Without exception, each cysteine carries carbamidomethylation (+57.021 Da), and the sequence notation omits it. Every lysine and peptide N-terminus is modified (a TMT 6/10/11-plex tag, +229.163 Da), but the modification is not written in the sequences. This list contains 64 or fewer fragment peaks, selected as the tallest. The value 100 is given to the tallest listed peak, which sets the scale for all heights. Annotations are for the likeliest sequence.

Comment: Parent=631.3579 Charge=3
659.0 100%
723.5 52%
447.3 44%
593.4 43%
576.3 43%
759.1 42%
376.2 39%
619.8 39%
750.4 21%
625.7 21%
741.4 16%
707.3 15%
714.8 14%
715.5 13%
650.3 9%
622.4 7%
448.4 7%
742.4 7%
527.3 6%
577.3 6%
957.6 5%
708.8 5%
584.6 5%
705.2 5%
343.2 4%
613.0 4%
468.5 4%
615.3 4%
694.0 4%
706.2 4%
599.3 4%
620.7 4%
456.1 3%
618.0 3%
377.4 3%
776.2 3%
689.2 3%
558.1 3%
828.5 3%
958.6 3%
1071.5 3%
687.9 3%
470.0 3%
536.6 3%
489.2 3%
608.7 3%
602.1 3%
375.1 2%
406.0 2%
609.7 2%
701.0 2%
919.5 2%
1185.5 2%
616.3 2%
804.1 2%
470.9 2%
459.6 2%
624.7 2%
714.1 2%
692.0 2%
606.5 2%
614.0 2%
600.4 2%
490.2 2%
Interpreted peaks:
* 659.0 = b10 2+
* 723.5 = b11 2+
* 447.3 = y2
* 593.4 = b9 2+
* 576.3 = y3
* 759.1 = b12 2+
* 376.2 = y1
* 625.7 = precursor-H2O 3+
* 741.4 = b5
* 707.3 = y4
* 714.8 = b11-H2O 2+ or b11-NH3 2+
* 650.3 = b10-H2O 2+ or b10-NH3 2+
* 448.4 = y2 iso1
* 742.4 = b5 iso1
* 527.3 = b3
* 577.3 = y3 iso1
* 957.6 = b7
* 343.2 = b1
* 828.5 = b6
* 958.6 = b7 iso1
* 1071.5 = b8
* 1185.5 = b9
Plausible peptides:
1. ILATLSENNMEAK [high, 99%]
Modifications: only the fixed ones; Chemical formula: C76[13C]8H144N18[15N]2O26S; Theoretical neutral mass: 1891.0490 Da; Matched intensity: 72%; Bonds covered: 10 of 12; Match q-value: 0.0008; Species: Mus musculus; Precursor neutral mass: 1891.052 Da

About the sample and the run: The study's record names Homo sapiens and Mus musculus. Sample details: material: hippocampus; tmt channels: Ubqln2 knockout and wild type littermates mixed; method: TMT10-plex SPS-MS3, Orbitrap Fusion; fraction: 1. Protein cleavage by trypsin. Ions fragmented via CID. Low-resolution MS/MS; allow 0.5 m/z on fragment masses.